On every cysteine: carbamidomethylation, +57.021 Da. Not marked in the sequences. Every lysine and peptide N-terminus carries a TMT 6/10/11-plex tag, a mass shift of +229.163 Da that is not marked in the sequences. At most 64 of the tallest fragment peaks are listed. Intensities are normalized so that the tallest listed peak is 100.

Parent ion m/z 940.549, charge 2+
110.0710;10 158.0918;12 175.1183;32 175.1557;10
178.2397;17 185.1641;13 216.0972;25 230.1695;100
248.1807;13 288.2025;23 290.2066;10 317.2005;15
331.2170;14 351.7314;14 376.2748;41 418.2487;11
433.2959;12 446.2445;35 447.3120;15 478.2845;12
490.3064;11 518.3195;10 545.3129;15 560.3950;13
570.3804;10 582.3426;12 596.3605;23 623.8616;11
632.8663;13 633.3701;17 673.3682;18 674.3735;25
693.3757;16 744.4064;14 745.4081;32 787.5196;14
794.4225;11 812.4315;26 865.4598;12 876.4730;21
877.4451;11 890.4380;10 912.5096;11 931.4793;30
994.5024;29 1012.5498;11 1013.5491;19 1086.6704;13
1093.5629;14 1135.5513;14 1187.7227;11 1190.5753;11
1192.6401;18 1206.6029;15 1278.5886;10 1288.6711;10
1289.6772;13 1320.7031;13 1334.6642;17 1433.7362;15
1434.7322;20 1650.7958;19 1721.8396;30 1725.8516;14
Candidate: TFSQTAEVVQLAK (99%)
Mods: only the fixed ones
Calculated monoisotopic mass: 1879.0821 Da
Intensity explained: 30%
Backbone bonds with an ion: 11 of 12
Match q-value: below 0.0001
Measured neutral mass: 1879.083 Da
Residues whose order the peaks leave open: S3-Q4
Annotated peaks: 230.1695 (tag ion), 331.2170 (b1), 376.2748 (y1), 447.3120 (y2), 478.2845 (b2), 560.3950 (y3), 693.3757 (b4), 787.5196 (y5), 794.4225 (b5), 865.4598 (b6), 994.5024 (b7), 1086.6704 (y8), 1093.5629 (b8), 1187.7227 (y9), 1192.6401 (b9), 1320.7031 (b10)

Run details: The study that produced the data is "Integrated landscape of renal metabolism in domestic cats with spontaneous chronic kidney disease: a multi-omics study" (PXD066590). Sample origin: Felis catus. Experimental condition: material: kidney cortex. The protease here was trypsin. Note that the instrument was Orbitrap Fusion Lumos.